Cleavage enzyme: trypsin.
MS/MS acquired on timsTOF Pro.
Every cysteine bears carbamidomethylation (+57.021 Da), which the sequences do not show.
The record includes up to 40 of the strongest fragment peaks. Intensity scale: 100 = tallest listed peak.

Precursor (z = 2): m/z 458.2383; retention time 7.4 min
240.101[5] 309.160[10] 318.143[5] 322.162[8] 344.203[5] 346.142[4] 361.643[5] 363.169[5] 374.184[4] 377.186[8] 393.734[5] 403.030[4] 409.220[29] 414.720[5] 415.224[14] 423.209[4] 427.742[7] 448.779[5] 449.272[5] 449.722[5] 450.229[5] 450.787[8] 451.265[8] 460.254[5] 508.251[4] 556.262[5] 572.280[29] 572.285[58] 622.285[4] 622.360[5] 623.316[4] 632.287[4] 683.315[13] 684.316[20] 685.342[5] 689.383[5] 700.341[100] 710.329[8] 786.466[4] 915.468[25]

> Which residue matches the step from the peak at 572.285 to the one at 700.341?
Gap: 128.056 | Match: glutamine (Q) | Residue mass: 128.059

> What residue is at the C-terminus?
Arginine, written R.

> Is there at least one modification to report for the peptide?
Nope.

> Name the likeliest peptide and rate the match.
SKQYAYR
Estimated confidence: very strong, 99%
Next best: none found

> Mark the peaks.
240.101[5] [unknown] 309.160[10] [unknown] 318.143[5] [unknown] 322.162[8] [unknown] 344.203[5] [unknown] 346.142[4] [unknown] 361.643[5] [unknown] 363.169[5] [int. QYA] 374.184[4] [unknown] 377.186[8] [unknown] 393.734[5] [unknown] 403.030[4] [unknown] 409.220[29] [y3] 414.720[5] [y6++] 415.224[14] [unknown] 423.209[4] [unknown] 427.742[7] [unknown] 448.779[5] [unknown] 449.272[5] [unknown] 449.722[5] [prec-NH3++] 450.229[5] [unknown] 450.787[8] [unknown] 451.265[8] [unknown] 460.254[5] [unknown] 508.251[4] [unknown] 556.262[5] [unknown] 572.280[29] [unknown] 572.285[58] [y4] 622.285[4] [unknown] 622.360[5] [unknown] 623.316[4] [unknown] 632.287[4] [unknown] 683.315[13] [y5-NH3] 684.316[20] [unknown] 685.342[5] [unknown] 689.383[5] [unknown] 700.341[100] [y5] 710.329[8] [unknown] 786.466[4] [unknown] 915.468[25] [prec]

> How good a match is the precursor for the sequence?
The theoretical value, m/z 458.2378, yields a relative error of +1.1 ppm.